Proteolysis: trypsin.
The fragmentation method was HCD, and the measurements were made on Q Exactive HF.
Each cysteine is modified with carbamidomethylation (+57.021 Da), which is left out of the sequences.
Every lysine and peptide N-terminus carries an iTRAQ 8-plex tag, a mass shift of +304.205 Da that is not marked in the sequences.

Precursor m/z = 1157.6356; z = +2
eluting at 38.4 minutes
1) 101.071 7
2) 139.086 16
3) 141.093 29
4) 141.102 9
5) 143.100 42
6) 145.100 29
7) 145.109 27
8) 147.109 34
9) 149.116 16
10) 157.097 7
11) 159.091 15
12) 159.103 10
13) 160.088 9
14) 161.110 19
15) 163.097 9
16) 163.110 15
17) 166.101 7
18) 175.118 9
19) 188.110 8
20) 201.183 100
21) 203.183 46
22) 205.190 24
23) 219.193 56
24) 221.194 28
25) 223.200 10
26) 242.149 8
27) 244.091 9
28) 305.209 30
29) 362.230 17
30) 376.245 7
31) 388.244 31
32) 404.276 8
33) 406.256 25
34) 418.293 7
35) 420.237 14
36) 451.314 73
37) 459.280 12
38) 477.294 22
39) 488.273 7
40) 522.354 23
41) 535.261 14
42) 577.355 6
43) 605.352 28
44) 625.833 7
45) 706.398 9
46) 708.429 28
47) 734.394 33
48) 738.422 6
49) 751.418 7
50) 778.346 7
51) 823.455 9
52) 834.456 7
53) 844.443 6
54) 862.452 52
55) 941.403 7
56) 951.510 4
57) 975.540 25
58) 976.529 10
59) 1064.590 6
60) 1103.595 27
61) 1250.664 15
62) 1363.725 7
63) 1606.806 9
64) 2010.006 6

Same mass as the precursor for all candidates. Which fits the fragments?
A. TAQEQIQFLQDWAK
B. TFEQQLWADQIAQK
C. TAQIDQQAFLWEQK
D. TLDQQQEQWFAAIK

Option A, TAQEQIQFLQDWAK. Matching the b and y ions to the spectrum gives 16 for A, 2 for B, 5 for C and 2 for D.

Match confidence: very high, 99%
Matched peaks:
mz,ion
101.071,imm Q
159.091,imm W
305.209,intact tag
406.256,b1
451.314,y1
459.280,b2-H2O
477.294,b2
522.354,y2
577.355,a3
605.352,b3
706.398,a4
708.429,y3
734.394,b4
823.455,y4
834.456,a5
844.443,b5-H2O
862.452,b5
951.510,y5
975.540,b6
1064.590,y6
1103.595,b7
1250.664,b8
1363.725,b9
1606.806,b11